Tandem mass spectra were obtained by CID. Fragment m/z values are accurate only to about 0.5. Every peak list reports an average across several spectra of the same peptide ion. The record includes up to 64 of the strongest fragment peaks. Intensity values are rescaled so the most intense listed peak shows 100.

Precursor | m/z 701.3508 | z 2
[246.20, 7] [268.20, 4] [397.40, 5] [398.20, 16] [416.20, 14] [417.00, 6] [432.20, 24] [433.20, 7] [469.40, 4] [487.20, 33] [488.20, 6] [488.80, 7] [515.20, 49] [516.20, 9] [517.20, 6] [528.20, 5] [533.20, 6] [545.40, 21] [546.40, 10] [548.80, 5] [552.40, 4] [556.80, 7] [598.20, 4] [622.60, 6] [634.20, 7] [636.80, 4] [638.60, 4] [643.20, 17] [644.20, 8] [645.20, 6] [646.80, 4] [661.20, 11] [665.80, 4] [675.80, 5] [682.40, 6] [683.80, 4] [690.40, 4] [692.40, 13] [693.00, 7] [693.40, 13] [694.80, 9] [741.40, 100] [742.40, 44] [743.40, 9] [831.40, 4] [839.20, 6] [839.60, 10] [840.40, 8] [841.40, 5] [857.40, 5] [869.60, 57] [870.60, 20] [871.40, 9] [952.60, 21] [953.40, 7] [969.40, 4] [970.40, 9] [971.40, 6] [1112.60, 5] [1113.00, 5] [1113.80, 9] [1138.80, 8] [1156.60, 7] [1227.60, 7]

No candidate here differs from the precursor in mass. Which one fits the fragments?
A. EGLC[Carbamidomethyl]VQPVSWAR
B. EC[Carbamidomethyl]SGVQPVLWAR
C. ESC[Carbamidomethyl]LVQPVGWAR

EC[Carbamidomethyl]SGVQPVLWAR, listed as B.

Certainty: high
What each peak is: 741.40 y(6) | 869.60 y(7) | 515.20 b(5)-H2O | 742.40 y(6) iso1 | 432.20 y(3) | 545.40 y(4) | 870.60 y(7) iso1 | 643.20 b(6)-H2O | 416.20 b(4)-H2O | 692.40 parent-H2O++ | 661.20 b(6) | 546.40 y(4) iso1 | 970.40 b(9) | 516.20 b(5)-H2O iso1 | 1227.60 b(11) | 1156.60 b(10) | 556.80 y(10)++ | 433.20 y(3) iso1 | 246.20 y(2) | 971.40 b(9) iso1 | 533.20 b(5) | 857.40 b(8) | 528.20 y(4)-NH3 | 1112.60 y(10) | 636.80 y(11)++